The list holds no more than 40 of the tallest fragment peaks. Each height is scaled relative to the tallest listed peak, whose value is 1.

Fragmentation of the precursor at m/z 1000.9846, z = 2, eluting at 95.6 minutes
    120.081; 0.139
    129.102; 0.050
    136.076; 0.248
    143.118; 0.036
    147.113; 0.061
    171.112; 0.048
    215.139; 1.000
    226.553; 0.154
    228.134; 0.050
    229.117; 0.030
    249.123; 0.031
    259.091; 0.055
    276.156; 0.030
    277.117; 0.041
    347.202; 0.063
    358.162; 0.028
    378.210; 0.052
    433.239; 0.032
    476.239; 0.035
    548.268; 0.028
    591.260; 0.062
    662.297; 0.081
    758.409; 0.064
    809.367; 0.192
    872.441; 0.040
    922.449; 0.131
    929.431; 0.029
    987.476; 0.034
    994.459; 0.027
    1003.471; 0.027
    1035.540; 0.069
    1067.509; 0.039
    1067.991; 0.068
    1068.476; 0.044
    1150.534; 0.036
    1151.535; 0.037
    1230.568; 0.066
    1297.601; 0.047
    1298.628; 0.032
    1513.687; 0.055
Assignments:
y1 +K 147.113
y4 +NAT 433.239
y5 +D 548.268
y7 +PI 758.409
y8 +N 872.441
y9 +D 987.476
y10 +Y 1150.534
y11 +F 1297.601
y13 +SE 1513.687
b2 +AV 171.112
b3 +G 228.134
y1-H2O 129.102
a2 143.118
imm(F) 120.081
imm(Y) 136.076
y10 isotope 1151.535
Likeliest peptide: AVGFLSEFYDNPIDNATK (prob. 99%)
Formula: C91H133N21O30
Calculated mass: 1999.9527 Da
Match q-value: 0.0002
Organism: Fervidobacterium pennivorans
Neutral mass: 1999.955 Da
Residues whose order the peaks leave open: A1-V2, F4-L5, S6-E7, P12-I13, N15-T17

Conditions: Species of origin: Fervidobacterium pennivorans DSM 9078. Experimental condition: strain: DSM 9078; genome: CP003260. The peptides come from proteins digested with trypsin. Mass spectrometer used: Orbitrap Exploris 480.